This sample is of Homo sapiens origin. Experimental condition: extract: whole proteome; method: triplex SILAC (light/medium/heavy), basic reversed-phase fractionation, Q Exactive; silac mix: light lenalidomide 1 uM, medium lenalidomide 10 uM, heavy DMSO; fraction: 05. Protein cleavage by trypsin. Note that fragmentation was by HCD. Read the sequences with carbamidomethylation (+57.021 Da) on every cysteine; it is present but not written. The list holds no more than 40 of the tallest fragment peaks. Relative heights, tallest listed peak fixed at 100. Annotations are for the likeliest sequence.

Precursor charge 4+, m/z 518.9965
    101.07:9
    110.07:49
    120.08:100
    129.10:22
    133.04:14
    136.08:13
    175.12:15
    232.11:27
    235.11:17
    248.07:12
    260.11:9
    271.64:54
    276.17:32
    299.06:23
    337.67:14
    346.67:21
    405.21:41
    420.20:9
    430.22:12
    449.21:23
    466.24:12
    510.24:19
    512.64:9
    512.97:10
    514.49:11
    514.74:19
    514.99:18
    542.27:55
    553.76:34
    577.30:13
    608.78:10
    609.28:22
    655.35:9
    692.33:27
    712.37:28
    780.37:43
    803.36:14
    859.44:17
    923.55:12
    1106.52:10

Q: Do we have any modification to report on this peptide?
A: No, none.

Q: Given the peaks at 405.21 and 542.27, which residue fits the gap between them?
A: Observed 137.06, residue mass 137.06, matched to histidine (H).

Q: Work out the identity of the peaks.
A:
175.12: y1 +R
276.17: y2 +T
405.21: y3 +E
542.27: y4 +H
271.64: y4²⁺
655.35: y5 +L
712.37: y6 +G
859.44: y7 +F
430.22: y7²⁺
510.24: y8²⁺ +C
1106.52: y9 +S
553.76: y9²⁺
449.21: b3 +RYE
577.30: b4 +K
692.33: b5 +D
346.67: b5²⁺
420.20: b6²⁺ +F
608.78: y10-H2O²⁺
609.28: y10-NH3²⁺
337.67: b5-H2O²⁺
514.49: p-H2O⁴⁺
514.74: p-NH3⁴⁺
248.07: internal SC
101.07: Imm-Q
110.07: Imm-H
120.08: Imm-F
133.04: Imm-C(cam)
136.08: Imm-Y
514.99: p-NH3⁴⁺ 13C

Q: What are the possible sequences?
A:
* RYEKDFQSCFGLHETR | confident